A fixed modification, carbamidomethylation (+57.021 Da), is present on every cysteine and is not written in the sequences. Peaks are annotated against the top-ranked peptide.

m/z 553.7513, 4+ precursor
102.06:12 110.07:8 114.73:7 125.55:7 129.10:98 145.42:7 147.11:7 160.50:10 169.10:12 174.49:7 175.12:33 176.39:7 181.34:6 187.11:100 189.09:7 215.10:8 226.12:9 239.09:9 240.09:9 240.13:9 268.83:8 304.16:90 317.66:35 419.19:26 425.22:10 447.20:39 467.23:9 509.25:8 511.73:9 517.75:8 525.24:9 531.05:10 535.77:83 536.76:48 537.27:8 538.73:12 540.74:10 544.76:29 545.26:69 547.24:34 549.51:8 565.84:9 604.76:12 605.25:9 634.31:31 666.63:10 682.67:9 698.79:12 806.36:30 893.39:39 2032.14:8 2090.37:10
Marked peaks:
ion	m/z
y1 +R	175.12
y2 +E	304.16
y3 +D	419.19
y5 +SK	634.31
y5++	317.66
y7 +GD	806.36
y8 +S	893.39
y8++	447.20
y9++ +E	511.73
y10++ +A	547.24
y11++ +D	604.76
y13++ +ST	698.79
y18+++	666.63
b2 +DV	215.10
y10-NH3++	538.73
a2	187.11
int ST	189.09
immonium E	102.06
Best candidate: DVKKDTESTDAESGDSKDER (0.99)
Mods: none
Elemental formula: C86H142N26O42
Theoretical neutral mass: 2210.9775 Da
Mass error: -0.6 ppm
Explained intensity: 48%
Backbone bonds with an ion: 11 of 19
Protein match: Cylicin-1 (CYLC1, P35663)
Species: Homo sapiens
Precursor neutral mass: 2210.976 Da
Stretches of unproven order: D1-V2, K3-E7, S8-T9, G14-D15, S16-K17

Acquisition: The sample under study is from Homo sapiens. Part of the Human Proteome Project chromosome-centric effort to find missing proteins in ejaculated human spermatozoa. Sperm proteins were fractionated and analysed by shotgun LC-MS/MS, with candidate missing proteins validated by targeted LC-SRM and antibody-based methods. Recorded for this sample: material: ejaculated spermatozoa. The sample was digested using trypsin. Fragment ions were generated by HCD.